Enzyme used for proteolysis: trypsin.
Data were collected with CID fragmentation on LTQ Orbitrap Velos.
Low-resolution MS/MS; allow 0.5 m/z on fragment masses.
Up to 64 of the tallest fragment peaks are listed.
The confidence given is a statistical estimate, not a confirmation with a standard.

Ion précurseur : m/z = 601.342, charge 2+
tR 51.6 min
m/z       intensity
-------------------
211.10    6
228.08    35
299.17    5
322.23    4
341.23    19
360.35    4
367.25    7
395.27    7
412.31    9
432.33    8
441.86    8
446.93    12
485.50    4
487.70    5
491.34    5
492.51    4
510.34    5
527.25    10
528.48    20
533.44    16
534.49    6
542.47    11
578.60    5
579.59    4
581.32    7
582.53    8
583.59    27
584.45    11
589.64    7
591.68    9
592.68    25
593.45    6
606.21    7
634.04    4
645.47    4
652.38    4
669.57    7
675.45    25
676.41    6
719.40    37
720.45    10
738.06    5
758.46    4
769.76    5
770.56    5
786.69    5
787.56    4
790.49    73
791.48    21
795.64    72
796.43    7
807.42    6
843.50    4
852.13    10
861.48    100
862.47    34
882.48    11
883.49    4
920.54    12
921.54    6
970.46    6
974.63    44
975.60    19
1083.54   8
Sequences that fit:
1. LNIADAATTIAK (confident)
Mods: none; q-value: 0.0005; Order not fixed by the main ion series: L1-N2, T9-K12
Peaks accounted for:
211.10 → b2-NH3
228.08 → b2
341.23 → b3
395.27 → b4-NH3
412.31 → b4
432.33 → y4
510.34 → b5-NH3
527.25 → b5
533.44 → y5
534.49 → y5 isotope
581.32 → b6-NH3
592.68 → parent-H2O²⁺
652.38 → b7-NH3
675.45 → y7
676.41 → y7 isotope
770.56 → b8
790.49 → y8
791.48 → y8 isotope
861.48 → y9
862.47 → y9 isotope
974.63 → y10
975.60 → y10 isotope